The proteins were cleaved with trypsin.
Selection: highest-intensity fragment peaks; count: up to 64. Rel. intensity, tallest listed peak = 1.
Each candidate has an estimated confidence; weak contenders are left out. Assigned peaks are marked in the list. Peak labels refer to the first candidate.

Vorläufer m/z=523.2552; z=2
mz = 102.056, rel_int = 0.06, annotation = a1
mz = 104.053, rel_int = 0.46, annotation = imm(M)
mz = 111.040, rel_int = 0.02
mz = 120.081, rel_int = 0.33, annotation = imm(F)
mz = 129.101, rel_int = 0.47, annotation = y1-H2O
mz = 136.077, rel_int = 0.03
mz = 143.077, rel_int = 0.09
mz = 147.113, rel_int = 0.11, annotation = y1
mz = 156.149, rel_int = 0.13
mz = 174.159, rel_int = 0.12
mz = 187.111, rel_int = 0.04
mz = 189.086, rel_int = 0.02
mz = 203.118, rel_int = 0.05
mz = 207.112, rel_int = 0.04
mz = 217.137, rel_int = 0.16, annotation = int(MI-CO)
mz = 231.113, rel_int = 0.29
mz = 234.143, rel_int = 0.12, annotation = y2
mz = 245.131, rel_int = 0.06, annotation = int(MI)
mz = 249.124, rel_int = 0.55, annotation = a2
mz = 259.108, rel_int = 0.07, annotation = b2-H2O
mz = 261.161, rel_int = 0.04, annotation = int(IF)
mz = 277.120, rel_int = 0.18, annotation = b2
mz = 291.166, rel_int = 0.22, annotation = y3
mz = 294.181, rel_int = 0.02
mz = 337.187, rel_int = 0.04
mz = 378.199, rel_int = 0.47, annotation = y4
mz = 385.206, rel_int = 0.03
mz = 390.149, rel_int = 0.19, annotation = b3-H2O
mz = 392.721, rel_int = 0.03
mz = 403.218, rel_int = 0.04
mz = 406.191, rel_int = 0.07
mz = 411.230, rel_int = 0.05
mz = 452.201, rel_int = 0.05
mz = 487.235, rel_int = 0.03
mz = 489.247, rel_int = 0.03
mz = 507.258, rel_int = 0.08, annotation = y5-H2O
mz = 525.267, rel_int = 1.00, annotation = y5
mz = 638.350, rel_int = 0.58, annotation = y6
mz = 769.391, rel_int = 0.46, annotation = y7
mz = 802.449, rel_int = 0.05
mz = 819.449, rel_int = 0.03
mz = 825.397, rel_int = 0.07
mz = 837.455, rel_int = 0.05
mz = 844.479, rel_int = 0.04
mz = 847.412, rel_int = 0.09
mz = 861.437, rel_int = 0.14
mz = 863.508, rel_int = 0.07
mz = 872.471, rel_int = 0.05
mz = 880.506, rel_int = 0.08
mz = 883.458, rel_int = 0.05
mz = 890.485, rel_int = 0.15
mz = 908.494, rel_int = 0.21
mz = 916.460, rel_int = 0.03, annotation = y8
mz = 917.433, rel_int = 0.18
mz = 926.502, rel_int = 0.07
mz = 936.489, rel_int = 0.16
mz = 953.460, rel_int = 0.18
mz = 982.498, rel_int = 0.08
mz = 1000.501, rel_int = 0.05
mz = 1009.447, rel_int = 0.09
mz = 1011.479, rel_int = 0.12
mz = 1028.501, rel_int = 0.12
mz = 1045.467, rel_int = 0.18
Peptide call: EFMIFSGSK
Assignment confidence: 0.99
Elemental formula: C48H72N10O14S; Error: +0.8 ppm; Intensity explained: 62%; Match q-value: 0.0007; Observed mass: 1044.496 Da; Order not shown by the fragments: none